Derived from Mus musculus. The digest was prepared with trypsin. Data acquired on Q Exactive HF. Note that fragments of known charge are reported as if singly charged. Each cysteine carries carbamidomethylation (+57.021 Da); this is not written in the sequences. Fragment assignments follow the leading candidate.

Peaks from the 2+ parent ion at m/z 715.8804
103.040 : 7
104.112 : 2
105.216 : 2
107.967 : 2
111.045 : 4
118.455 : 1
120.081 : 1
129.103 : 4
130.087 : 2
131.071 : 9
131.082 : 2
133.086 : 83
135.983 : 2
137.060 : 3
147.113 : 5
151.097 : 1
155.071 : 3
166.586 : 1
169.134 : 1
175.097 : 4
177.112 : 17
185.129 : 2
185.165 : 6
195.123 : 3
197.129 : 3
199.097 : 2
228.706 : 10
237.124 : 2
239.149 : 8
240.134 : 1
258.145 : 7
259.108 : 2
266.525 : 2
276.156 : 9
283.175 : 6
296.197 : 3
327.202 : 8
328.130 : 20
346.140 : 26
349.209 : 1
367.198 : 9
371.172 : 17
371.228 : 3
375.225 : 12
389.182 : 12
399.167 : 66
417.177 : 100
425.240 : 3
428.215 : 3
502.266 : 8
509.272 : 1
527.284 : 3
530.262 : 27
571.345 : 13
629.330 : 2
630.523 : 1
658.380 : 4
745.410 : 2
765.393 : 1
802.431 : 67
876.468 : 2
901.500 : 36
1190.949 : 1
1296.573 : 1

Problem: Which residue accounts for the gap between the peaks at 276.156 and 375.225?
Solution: Gap 99.069: valine (V), residue mass 99.068.

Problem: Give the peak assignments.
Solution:
- 417.177: b4
- 802.431: y8
- 399.167: b4-H2O
- 901.500: y9
- 530.262: b5
- 346.140: b3
- 328.130: b3-H2O
- 571.345: y5
- 389.182: a4
- 375.225: y3
- 276.156: y2
- 502.266: a5
- 258.145: y2-H2O
- 147.113: y1
- 658.380: y6
- 129.103: y1-H2O
- 197.129: int(PV)
- 425.240: int(PVVE)
- 371.228: int(SALV)
- 296.197: int(PVV)
- 185.129: int(AL)
- 259.108: b2
- 629.330: b6
- 130.087: y1-NH3
- 745.410: y7
- 169.134: int(PV-CO)
- 120.081: Imm-F

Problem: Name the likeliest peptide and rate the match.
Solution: (pyro)-QFSALVGSSPVVEK
Probability: 99%
Lower-ranked matches: nothing close

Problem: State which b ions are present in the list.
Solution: b2, b3, b4, b5 and b6.

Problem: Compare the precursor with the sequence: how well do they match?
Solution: By calculation the m/z is 715.8799, which means an error of +0.7 ppm.

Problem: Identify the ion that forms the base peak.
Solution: Peak m/z 417.177 -> b4: the first 4 residues (QFSA), charge 1+.